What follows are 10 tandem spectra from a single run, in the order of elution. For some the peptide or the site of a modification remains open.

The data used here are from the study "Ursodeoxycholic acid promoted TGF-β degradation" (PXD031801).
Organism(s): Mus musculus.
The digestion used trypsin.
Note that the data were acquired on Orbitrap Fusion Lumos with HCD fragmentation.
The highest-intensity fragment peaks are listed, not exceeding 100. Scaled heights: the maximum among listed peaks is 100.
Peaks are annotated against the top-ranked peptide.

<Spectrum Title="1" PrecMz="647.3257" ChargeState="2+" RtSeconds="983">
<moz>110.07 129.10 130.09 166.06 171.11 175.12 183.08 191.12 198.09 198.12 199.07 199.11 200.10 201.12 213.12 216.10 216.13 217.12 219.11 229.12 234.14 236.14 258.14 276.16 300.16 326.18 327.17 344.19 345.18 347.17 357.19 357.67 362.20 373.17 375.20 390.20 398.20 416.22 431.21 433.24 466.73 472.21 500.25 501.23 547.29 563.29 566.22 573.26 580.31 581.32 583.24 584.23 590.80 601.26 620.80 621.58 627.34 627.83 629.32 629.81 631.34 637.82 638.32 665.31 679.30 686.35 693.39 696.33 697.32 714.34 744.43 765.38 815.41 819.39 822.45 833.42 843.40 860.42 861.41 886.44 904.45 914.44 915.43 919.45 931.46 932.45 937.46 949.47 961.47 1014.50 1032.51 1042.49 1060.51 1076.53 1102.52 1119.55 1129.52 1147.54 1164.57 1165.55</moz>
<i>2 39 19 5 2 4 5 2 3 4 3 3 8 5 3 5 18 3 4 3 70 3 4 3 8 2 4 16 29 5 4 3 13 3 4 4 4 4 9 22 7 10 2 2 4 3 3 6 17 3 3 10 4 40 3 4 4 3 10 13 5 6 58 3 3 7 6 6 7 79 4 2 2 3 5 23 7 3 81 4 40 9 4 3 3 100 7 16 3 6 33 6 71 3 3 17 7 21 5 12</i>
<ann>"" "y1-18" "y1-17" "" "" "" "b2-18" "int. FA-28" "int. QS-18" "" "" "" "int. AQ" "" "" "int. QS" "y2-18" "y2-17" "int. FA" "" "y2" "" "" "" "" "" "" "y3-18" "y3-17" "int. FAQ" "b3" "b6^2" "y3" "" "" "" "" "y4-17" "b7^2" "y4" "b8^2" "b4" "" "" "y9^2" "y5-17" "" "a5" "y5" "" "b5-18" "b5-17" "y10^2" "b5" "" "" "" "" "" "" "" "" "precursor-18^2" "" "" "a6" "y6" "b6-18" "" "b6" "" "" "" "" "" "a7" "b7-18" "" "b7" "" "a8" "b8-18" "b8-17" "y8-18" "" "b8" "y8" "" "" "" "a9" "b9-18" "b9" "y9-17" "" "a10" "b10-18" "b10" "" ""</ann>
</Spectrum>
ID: (ac)-ASRDEIFAQSK (fairly high, 90%)
Monoisotopic mass: 1292.6361 Da; Protein match: Myosin-10 (Myh10, Q61879); Observed mass: 1292.637 Da

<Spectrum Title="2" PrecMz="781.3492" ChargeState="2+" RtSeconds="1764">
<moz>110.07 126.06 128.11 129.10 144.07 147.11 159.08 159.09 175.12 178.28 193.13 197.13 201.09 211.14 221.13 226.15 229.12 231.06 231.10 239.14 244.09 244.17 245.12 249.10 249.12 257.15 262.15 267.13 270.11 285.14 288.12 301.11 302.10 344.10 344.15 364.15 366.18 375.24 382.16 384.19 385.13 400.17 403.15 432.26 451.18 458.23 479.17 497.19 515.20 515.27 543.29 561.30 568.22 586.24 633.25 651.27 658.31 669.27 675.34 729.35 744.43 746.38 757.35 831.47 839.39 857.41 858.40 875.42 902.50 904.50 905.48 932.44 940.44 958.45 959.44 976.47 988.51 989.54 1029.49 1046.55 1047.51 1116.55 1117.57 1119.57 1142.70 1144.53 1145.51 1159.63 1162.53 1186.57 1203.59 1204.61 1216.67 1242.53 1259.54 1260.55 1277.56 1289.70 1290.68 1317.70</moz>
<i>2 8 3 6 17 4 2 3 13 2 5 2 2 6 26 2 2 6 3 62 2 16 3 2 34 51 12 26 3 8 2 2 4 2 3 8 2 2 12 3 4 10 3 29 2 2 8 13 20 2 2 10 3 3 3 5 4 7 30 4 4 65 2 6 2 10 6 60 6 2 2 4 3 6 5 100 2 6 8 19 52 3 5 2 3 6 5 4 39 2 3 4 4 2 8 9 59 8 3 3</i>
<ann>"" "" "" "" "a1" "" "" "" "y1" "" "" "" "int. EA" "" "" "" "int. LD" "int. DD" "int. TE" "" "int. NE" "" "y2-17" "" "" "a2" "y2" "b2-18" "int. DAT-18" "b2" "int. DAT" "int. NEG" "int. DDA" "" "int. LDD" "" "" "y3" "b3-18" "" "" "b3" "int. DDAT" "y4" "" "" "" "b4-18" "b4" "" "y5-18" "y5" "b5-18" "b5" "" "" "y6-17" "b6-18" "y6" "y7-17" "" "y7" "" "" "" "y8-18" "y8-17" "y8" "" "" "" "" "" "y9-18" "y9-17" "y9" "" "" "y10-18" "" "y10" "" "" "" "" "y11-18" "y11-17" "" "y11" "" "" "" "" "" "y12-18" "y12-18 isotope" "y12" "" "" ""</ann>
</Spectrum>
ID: (ac)-ELDDATEANEGLSR (low, 60%); alternatively other (low, 40%)
Observed mass: 1560.684 Da

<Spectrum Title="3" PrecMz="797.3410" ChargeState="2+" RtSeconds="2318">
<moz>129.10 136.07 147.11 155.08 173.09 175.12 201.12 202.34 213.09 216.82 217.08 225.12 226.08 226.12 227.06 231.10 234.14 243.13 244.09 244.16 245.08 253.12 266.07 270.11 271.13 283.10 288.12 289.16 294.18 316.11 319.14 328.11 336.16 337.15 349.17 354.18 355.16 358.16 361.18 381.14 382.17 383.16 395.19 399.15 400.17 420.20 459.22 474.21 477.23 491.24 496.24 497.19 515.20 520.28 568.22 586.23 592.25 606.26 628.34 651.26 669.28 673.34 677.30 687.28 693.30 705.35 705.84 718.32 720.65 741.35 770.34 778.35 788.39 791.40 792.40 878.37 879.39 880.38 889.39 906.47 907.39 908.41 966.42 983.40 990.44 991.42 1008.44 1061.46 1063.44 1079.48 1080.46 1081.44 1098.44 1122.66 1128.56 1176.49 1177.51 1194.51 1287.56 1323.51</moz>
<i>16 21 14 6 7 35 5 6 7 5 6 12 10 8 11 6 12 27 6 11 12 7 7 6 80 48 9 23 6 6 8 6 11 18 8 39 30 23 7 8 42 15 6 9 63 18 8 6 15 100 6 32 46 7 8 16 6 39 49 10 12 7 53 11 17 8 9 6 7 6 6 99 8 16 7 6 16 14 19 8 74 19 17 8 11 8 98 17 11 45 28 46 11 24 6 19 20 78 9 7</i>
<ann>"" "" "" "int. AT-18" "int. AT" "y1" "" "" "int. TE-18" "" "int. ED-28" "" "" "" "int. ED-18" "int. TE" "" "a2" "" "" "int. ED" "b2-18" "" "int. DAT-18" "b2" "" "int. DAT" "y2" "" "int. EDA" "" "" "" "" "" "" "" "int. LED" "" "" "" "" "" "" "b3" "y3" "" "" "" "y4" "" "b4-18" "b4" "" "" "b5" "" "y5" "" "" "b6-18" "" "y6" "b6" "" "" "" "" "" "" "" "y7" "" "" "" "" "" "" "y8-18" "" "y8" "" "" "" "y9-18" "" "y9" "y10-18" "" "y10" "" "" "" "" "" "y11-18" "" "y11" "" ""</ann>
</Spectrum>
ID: (fo)-ELEDATETADAMNR (fairly high, 85%); alternatively other (very low, 15%)
Monoisotopic mass: 1592.6624 Da; Protein match: Myosin-9 (Myh9, Q8VDD5); Observed mass: 1592.667 Da

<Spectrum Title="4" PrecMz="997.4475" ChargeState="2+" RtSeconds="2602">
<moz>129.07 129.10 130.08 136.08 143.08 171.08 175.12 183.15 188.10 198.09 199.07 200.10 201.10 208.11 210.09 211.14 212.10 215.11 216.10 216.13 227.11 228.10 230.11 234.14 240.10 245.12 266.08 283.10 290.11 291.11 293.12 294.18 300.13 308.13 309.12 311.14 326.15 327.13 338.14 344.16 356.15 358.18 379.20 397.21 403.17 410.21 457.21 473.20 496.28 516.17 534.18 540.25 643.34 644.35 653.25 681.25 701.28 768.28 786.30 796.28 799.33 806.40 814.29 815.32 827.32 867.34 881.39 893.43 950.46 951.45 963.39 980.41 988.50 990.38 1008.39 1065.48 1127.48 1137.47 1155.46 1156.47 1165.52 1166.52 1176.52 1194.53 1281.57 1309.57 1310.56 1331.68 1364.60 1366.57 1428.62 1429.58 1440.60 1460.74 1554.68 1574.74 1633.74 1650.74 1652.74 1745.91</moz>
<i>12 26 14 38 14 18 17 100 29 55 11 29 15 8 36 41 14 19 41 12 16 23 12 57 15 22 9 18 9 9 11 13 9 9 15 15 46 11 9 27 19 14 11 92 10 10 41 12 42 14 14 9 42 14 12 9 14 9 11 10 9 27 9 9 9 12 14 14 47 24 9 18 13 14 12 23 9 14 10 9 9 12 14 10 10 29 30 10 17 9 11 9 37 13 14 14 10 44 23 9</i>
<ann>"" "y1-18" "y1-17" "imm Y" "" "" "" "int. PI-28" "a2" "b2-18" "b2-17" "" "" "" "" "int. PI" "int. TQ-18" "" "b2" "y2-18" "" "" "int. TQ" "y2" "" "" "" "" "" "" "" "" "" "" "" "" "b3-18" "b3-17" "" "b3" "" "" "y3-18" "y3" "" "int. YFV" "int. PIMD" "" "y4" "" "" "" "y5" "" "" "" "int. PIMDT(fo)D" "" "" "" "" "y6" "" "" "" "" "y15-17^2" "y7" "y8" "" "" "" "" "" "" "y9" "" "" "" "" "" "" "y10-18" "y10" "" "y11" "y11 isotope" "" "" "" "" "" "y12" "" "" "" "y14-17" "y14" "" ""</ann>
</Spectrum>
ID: NTQPIMDT(fo)DGSYFVYSK (fairly high, 90%)
Monoisotopic mass: 1992.8775 Da; Observed mass: 1992.880 Da

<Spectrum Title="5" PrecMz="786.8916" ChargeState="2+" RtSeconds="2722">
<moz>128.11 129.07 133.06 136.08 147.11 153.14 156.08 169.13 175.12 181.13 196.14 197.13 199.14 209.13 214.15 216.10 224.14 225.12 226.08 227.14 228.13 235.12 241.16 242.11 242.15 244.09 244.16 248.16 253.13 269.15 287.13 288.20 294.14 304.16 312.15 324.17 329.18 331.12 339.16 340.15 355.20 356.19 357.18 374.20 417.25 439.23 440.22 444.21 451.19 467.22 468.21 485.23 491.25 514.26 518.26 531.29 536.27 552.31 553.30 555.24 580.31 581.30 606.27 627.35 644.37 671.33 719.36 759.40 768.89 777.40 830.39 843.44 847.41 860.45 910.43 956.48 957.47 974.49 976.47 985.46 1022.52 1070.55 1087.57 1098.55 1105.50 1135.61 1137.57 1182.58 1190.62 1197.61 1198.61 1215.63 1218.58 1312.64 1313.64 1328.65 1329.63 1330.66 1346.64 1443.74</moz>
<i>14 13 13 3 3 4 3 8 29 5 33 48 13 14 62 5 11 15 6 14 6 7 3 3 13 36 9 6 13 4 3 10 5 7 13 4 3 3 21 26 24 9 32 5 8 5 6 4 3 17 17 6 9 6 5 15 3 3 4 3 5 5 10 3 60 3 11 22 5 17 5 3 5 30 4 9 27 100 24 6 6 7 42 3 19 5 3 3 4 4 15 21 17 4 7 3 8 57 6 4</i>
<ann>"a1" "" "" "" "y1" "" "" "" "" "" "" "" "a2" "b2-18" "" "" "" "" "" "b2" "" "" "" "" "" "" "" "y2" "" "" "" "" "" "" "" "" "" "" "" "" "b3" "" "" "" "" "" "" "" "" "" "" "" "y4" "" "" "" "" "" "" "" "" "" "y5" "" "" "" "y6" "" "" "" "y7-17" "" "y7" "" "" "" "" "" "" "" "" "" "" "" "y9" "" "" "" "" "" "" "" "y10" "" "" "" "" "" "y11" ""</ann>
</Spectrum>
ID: (ac)-IAQLEEQLDNETK (low, 60%); alternatively other (low, 40%)
Observed mass: 1571.769 Da

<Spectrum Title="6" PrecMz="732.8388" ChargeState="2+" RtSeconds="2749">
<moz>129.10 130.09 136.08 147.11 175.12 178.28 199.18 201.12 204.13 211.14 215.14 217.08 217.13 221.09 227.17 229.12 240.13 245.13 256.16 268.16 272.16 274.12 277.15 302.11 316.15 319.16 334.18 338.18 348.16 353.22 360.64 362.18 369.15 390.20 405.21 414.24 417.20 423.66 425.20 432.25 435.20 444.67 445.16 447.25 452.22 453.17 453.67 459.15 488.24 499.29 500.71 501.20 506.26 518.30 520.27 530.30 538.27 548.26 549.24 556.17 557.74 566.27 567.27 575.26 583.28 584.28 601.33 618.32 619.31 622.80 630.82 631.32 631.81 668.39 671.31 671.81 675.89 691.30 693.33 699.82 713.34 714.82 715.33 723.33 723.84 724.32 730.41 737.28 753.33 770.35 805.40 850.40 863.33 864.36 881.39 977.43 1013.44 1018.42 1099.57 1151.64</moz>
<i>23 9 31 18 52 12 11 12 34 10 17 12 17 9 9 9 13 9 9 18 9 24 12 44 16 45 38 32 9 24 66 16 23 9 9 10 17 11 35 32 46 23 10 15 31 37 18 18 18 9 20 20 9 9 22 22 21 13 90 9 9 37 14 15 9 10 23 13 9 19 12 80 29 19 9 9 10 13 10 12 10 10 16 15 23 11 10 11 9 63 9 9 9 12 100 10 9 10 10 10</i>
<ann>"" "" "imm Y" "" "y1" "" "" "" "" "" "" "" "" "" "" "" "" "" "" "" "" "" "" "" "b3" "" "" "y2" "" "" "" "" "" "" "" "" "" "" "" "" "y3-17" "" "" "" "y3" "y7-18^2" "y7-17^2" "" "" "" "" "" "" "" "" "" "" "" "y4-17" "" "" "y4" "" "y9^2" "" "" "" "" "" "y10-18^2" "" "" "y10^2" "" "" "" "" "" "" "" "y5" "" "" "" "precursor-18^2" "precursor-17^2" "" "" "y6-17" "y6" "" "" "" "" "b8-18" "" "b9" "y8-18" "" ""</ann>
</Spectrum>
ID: SDLLLEGFNNYR plus an aluminium ion in place of three protons (+23.958 Da), site not determined (fairly high, 90%)
Protein match: Myosin-10 (Myh10, Q61879); Observed mass: 1463.663 Da

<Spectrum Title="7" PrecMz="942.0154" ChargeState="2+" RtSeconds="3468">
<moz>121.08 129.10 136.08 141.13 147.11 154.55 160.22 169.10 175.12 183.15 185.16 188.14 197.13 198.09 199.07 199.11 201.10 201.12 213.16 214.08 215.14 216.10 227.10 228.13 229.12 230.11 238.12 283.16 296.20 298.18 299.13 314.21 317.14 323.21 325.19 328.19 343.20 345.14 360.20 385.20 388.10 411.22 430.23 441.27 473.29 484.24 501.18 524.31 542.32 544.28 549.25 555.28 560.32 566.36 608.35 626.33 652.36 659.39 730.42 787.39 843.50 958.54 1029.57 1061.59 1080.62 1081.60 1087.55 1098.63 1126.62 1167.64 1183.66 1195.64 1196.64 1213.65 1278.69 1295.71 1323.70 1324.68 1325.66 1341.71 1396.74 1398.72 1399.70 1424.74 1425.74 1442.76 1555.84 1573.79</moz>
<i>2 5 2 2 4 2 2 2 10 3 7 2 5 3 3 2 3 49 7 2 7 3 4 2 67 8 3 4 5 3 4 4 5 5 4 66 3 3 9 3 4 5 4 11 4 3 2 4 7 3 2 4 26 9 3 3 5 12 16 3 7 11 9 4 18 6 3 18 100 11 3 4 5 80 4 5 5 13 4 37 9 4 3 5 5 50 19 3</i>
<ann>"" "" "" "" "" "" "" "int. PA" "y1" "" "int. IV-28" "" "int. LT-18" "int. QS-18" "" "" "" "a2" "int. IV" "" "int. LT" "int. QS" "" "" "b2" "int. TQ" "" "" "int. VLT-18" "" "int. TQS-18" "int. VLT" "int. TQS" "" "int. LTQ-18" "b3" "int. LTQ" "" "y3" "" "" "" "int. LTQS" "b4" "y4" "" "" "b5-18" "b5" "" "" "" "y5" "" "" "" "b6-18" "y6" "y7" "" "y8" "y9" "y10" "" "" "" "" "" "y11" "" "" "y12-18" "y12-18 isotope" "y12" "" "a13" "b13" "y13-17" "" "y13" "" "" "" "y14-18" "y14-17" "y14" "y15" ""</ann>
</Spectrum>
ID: DIVLTQSPAS(fo)LAVSLGQR (fairly high, 90%)
Monoisotopic mass: 1882.0160 Da; Observed mass: 1882.016 Da

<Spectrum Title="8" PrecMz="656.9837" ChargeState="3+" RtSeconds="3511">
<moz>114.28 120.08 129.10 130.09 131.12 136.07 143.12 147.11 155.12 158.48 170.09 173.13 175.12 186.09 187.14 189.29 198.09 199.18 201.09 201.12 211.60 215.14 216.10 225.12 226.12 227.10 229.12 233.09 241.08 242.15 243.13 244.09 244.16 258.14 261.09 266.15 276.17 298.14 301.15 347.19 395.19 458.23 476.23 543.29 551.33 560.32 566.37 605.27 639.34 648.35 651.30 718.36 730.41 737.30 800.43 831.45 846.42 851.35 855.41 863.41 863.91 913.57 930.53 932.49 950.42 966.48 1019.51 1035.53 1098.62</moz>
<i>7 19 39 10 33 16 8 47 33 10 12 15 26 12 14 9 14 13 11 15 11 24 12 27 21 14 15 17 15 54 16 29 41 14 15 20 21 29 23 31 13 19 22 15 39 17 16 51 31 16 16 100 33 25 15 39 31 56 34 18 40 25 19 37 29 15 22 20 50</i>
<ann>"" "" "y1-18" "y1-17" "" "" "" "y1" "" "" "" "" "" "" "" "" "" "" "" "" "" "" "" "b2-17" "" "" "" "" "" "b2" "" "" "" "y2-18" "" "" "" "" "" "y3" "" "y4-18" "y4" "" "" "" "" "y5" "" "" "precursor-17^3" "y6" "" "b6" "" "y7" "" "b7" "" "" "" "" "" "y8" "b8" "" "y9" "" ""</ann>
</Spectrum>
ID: LQNELDNVSTLLEEAEK plus an aluminium ion in place of three protons (+23.958 Da), site not determined (fairly high, 90%)
Protein match: Myosin-10 (Myh10, Q61879); Observed mass: 1967.929 Da

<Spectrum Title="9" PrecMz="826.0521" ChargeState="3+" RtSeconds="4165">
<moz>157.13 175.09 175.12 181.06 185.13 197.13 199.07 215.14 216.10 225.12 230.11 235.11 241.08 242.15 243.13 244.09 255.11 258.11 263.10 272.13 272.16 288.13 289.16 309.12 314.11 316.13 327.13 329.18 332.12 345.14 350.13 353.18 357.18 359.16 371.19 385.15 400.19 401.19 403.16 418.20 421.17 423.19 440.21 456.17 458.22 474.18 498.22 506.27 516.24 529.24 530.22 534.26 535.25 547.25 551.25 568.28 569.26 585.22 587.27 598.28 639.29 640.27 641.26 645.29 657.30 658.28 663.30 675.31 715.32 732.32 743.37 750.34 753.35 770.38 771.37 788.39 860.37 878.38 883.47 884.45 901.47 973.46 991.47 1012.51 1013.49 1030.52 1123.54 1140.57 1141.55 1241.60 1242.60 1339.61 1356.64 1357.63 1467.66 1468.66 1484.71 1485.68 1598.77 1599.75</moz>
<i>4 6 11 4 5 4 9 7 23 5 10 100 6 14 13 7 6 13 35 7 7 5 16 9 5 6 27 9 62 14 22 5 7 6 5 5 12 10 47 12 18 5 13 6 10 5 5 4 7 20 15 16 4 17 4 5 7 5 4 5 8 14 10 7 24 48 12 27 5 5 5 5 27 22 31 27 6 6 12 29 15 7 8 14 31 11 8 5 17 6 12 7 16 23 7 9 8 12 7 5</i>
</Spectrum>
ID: no reliable match
Observed mass: 2475.134 Da

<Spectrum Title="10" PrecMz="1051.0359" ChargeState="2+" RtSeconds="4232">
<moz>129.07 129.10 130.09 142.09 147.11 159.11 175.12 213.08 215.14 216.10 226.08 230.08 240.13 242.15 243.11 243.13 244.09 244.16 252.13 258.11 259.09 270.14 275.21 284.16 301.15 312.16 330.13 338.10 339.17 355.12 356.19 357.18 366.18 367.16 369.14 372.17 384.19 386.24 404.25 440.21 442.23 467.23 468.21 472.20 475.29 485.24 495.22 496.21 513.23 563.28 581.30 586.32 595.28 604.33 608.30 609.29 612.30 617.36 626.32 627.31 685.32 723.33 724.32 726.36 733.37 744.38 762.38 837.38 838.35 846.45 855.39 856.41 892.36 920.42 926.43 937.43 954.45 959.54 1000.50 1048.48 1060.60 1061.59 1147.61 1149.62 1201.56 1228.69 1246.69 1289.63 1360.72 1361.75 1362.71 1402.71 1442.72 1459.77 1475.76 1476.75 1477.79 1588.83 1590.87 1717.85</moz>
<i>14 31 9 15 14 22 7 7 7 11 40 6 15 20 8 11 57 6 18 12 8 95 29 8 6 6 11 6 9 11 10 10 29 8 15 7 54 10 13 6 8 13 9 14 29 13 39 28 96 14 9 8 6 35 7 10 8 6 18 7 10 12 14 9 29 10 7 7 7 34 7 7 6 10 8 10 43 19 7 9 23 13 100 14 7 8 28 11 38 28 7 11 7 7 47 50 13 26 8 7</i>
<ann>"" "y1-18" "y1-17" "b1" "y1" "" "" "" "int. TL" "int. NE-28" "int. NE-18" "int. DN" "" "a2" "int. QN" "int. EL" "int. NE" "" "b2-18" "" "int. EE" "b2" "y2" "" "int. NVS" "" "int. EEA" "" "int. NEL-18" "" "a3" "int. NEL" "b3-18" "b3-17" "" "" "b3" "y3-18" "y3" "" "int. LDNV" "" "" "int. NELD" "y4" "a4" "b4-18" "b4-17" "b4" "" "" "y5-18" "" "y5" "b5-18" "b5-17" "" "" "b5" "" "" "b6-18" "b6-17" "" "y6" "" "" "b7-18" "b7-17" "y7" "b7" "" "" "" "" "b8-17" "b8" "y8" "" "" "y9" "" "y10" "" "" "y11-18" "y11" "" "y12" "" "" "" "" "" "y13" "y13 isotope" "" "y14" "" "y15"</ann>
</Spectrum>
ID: (fo)-LQNELDNVSTLLEEAEKK (very low, 30%); alternatively other (medium, 70%)
Observed mass: 2100.057 Da